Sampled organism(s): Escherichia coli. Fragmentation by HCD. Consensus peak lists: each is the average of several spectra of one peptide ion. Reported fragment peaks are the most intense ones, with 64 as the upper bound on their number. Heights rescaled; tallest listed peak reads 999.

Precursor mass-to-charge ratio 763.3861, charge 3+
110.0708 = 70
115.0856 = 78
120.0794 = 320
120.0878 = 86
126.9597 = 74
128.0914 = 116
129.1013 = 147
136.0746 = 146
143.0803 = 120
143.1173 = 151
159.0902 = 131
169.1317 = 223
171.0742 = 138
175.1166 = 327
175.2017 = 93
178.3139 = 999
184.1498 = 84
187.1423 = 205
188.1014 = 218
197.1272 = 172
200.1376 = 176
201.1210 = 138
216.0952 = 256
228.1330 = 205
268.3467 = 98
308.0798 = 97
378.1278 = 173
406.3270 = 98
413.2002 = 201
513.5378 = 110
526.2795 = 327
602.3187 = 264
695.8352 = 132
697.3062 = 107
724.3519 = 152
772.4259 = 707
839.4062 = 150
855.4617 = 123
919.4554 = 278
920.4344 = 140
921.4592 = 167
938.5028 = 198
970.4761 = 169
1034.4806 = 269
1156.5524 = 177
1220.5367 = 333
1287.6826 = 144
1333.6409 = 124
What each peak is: 175.1166 y1; 188.1014 a2; 216.0952 b2; 413.2002 PVSE internal; 526.2795 PVSEL internal; 602.3187 y5; 772.4259 y7; 855.4617 y8-64; 919.4554 y8; 970.4761 y9-64; 1034.4806 y9; 1156.5524 y11-64; 1220.5367 y11
Candidates, best first: {"NTPVSELITLGEN[Deamidated]M[Oxidation]GLENLAR": 0.90}
Mods: deamidation on N13 and oxidation on M14 | Elemental formula: C96H162N26O36S | Monoisotopic mass: 2287.1366 Da | Bond coverage: 7 of 20 | Source protein: Transcription termination factor Rho (rho, P0AG30) | Location: 8-28 | Species: Escherichia coli | Order not fixed by the main ion series: N1-T2, P3-L10, G11-E12, G15-L16, E17-A20